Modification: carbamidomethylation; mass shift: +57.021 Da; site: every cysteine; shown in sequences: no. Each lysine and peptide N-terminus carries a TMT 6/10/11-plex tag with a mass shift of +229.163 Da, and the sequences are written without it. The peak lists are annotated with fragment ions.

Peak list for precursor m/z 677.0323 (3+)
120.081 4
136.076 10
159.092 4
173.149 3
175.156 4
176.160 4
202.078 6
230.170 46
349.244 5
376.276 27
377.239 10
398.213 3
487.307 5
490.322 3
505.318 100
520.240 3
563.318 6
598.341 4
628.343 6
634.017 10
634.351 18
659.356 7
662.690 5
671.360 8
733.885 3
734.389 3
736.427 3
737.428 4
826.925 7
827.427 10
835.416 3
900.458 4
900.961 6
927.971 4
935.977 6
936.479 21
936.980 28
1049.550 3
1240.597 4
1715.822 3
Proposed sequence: no reliable match
Observed mass: 2028.075 Da

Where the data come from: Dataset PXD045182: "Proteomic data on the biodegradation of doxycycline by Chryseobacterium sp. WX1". Sample: Chryseobacterium sp. P567. Recorded for this sample: strain: WX1; material: cells; time: 24 h; medium: doxycycline degradation medium. The protease here was trypsin. Recorded with HCD fragmentation (instrument: Orbitrap Exploris 480).